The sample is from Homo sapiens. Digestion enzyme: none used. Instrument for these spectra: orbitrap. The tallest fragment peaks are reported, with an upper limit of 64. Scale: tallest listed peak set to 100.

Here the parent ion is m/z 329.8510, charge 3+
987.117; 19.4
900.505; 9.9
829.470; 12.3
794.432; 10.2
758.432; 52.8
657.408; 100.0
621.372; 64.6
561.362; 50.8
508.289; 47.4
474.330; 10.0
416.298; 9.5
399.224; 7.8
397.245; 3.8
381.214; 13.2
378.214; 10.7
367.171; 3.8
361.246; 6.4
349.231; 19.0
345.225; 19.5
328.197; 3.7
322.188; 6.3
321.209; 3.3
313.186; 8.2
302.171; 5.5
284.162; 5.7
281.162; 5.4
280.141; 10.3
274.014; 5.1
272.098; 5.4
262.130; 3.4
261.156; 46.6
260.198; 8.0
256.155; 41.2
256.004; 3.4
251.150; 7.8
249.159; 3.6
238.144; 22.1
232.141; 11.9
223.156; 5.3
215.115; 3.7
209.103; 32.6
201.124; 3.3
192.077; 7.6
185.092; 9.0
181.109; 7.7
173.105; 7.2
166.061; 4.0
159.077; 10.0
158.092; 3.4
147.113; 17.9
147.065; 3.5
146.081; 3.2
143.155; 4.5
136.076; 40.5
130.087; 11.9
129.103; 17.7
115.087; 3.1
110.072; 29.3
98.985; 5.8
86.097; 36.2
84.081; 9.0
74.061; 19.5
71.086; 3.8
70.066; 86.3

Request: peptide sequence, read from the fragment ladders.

Given a precursor m/z of 329.8510 and a charge of 3+, the neutral mass equals 986.531 Da.

y series, read from the C-terminus, starting from water plus a proton (19.018):
y2 232.141: +213.123 = a gap consistent with G + R, or N + V
y3 345.225: +113.084 = L/I
y4 508.289: +163.064 = Y
y5 621.372: +113.083 = L/I
y6 758.432: +137.060 = H
y7 829.470: +71.038 = A
y8 900.505: +71.035 = A
Step from the final y ion to the whole peptide (MH+): 87.03 = S

b series read N-terminus first; origin at a proton (1.007):
b2 159.077: +158.070 = a gap consistent with A + S, or G + T
b4 367.171: +208.094 = a gap consistent with A + H

So far the sequence reads SAAHLYL[213.123 Da], with masses in place of the unread parts. Each L may be isoleucine.

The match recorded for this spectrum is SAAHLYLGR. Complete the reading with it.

Gap 213.123 -> GR (213.123)
Whole peptide: calculated 986.530 Da, measured 986.531.

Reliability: secure
Fragment matches: 86.097 [imm L/I] | 110.072 [imm H] | 136.076 [imm Y] | 158.092 [y1-NH3] | 159.077 [b2] | 215.115 [y2-NH3] | 232.141 [y2] | 280.141 [AAH internal] | 322.188 [AHL internal] | 328.197 [y3-NH3] | 345.225 [y3] | 367.171 [b4] | 508.289 [y4] | 621.372 [y5] | 758.432 [y6] | 829.470 [y7] | 900.505 [y8]